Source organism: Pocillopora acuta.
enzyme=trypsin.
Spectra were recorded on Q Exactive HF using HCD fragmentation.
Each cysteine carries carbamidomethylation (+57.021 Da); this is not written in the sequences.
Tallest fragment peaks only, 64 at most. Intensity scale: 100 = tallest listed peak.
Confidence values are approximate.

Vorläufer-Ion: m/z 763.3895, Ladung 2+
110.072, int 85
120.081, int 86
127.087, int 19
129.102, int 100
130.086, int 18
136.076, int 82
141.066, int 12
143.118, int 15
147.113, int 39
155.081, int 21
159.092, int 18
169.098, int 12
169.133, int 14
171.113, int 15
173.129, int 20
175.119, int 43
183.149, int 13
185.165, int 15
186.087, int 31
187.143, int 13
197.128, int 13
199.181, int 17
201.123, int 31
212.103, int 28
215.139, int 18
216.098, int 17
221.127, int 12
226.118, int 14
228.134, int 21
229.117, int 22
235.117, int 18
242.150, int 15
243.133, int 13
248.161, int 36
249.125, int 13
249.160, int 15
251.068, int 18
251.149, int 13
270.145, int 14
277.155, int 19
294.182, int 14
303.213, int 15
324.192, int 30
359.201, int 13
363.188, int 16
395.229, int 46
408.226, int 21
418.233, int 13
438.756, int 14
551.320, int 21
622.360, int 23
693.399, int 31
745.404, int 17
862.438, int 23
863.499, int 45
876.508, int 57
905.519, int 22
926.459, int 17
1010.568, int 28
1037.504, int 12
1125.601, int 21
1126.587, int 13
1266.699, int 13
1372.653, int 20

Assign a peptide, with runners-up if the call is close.
ANNTDFGLAAGVFTK
Confidence in the match: fairly confident, 90%

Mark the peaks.
imm. F (120.081) | y1-H2O (129.102) | y1-NH3 (130.086) | y1 (147.113) | b2 (186.087) | internal-AGV (228.134) | internal-GLA (242.150) | y2 (248.161) | y3 (395.229) | y5 (551.320) | y6 (622.360) | y7 (693.399) | y9 (863.499) | y10 (1010.568) | y11 (1125.601)

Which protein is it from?
Aldehyde dehydrogenase domain-containing protein (pdam_00007016, A0A3M6UUU3, Pocillopora damicornis), residues 438 to 452 (shared; other genes: 1).

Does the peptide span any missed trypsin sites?
No missed sites.